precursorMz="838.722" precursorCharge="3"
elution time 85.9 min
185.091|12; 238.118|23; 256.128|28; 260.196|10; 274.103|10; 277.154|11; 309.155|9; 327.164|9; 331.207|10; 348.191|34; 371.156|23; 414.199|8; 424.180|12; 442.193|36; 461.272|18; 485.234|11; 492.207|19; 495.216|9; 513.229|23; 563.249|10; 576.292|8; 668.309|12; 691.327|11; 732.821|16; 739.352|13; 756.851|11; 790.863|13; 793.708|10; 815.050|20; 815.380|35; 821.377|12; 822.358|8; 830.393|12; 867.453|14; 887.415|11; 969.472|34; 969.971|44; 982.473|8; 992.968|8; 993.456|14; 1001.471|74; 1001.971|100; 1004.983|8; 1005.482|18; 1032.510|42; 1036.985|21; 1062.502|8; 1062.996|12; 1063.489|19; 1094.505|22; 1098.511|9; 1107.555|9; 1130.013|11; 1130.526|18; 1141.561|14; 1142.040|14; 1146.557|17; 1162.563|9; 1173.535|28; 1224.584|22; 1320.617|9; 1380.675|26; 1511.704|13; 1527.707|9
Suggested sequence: APSADAPMFVM[Oxidation]GVNQDKYDNSLK
Probability correct: 80%
Not ruled out: APSADAPM[Oxidation]FVMGVNQDKYDNSLK (20%)
Observed mass: 2513.144 Da
Peak annotations (best match): 260.20 y2; 461.27 y4; 576.29 y5; 739.35 y6; 867.45 y7; 982.47 y8; 1224.58 y10; 1380.68 y12; 1527.71 y13; 887.42 y15²⁺; 1001.47 y17²⁺; 1036.99 y18²⁺; 1094.51 y19²⁺; 1130.01 y20²⁺; 1173.54 y21²⁺; 256.13 b3; 327.16 b4; 442.19 b5; 513.23 b6; 969.47 y17-CH4SO²⁺; 992.97 y17-NH3²⁺; 1004.98 y18-CH4SO²⁺; 1062.50 y19-CH4SO²⁺; 238.12 b3-H2O; 309.16 b4-H2O; 424.18 b5-H2O; 495.22 b6-H2O; 414.20 a5; 485.23 a6; 274.10 internal-SAD; 371.16 internal-PSAD; 969.97 y17-CH4SO²⁺+i; 1001.97 y17²⁺+i; 1005.48 y18-CH4SO²⁺+i; 1063.00 y19-CH4SO²⁺+i; 1063.49 y19-CH4SO²⁺+2i

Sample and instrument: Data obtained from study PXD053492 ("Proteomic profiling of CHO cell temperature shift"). Organism: Cricetulus griseus. Protein digestion was performed with trypsin. Acquisition details: instrument Orbitrap Eclipse, fragmentation HCD.